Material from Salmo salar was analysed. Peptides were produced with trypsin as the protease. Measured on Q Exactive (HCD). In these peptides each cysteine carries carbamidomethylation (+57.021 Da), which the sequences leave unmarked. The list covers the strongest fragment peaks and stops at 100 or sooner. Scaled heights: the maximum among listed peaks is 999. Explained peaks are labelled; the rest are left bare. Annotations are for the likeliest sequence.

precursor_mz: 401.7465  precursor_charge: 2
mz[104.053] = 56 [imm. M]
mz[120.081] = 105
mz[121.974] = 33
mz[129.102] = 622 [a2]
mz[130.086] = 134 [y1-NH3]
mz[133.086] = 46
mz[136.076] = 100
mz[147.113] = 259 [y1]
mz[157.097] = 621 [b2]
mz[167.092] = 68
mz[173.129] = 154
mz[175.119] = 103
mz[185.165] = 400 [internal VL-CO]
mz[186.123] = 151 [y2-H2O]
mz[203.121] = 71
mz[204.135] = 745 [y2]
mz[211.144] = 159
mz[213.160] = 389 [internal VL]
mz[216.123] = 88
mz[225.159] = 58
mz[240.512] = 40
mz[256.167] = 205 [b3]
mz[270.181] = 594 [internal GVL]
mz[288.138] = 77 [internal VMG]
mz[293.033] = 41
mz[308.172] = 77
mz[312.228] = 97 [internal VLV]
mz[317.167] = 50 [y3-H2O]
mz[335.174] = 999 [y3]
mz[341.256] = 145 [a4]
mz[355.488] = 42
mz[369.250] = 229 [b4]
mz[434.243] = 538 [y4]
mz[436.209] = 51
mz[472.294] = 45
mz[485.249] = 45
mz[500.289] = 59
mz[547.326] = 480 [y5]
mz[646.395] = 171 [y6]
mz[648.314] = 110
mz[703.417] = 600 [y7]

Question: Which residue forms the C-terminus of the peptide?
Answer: Lysine, symbol K.

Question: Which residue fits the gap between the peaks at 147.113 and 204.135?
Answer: The gap amounts to 57.022; the matching residue is glycine (G) at residue mass 57.021.

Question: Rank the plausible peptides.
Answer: VGVLVMGK (secure)

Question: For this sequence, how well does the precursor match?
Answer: Calculated m/z 401.7464 implies an error of +0.3 ppm.

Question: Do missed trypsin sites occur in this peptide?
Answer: There are none.

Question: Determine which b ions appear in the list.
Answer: b2, b3 and b4.

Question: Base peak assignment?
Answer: What appears at m/z 335.174 is y3, namely the last 3 residues (MGK), charge 1+.